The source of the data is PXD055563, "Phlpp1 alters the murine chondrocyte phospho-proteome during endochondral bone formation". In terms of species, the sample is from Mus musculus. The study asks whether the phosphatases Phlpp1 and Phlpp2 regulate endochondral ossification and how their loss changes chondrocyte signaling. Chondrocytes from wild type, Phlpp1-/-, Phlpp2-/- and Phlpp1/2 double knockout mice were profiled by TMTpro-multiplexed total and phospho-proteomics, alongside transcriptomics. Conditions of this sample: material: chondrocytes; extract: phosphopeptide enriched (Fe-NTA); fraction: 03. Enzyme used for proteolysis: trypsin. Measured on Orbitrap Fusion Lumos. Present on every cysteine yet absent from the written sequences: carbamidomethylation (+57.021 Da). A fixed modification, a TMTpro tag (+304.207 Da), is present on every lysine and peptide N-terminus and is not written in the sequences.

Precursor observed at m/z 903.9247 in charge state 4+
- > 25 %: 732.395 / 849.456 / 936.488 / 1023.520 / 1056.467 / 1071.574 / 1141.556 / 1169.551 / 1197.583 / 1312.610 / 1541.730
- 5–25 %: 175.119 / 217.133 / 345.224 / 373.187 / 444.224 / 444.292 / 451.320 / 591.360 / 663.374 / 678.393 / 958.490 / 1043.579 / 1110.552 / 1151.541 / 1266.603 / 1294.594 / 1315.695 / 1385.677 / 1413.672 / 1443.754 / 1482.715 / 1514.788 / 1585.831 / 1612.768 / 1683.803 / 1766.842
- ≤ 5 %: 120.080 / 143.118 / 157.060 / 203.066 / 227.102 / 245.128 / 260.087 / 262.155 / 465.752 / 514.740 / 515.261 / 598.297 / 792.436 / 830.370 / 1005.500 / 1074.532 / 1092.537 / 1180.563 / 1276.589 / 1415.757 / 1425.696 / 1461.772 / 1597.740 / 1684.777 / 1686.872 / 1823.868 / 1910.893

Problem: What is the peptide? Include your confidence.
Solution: RSDS[Phospho]PEIPFQAATGSSDGLDSSSSGNSFVGLR
Posterior probability: 0.98

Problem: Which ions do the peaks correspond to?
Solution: 175.12 (y1 +R) | 345.22 (y3 +GL) | 444.29 (y4 +V) | 591.36 (y5 +F) | 678.39 (y6 +S) | 792.44 (y7 +N) | 849.46 (y8 +G) | 936.49 (y9 +S) | 1023.52 (y10 +S) | 1110.55 (y11 +S) | 1197.58 (y12 +S) | 1312.61 (y13 +D) | 1425.70 (y14 +L) | 1482.72 (y15 +G) | 1597.74 (y16 +D) | 1684.78 (y17 +S) | 663.37 (b3 +RSD) | 830.37 (b4 +S[Phospho]) | 1056.47 (b6 +PE) | 1169.55 (b7 +I) | 1266.60 (b8 +P) | 1413.67 (b9 +F) | 1541.73 (b10 +Q) | 1612.77 (b11 +A) | 1683.80 (b12 +A) | 1005.50 (y10-H2O) | 1092.54 (y11-H2O) | 1180.56 (y12-NH3) | 1294.59 (y13-H2O) | 732.40 (b4-H3PO4) | 958.49 (b6-H3PO4) | 1071.57 (b7-H3PO4) | 1151.54 (b7-H2O) | 1315.70 (b9-H3PO4) | 1443.75 (b10-H3PO4) | 1514.79 (b11-H3PO4) | 1585.83 (b12-H3PO4) | 1686.87 (b13-H3PO4) | 1766.84 (b13-H2O) | 1823.87 (b14-H2O) | 1910.89 (b15-H2O) | 1141.56 (a7) | 1385.68 (a9) | 203.07 (int SD) | 217.13 (int PF-CO) | 227.10 (int PE) | 245.13 (int PF) | 260.09 (int SDG) | 373.19 (int PFQ) | 444.22 (int PFQA) | 515.26 (int PFQAA) | 120.08 (F immonium)

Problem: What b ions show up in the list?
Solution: b3, b4, b6, b7, b8, b9, b10, b11 and b12.

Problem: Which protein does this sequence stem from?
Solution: TP53-binding protein 1 (Tp53bp1, P70399), residues 1456 to 1487; it is shared, with other genes numbering 1.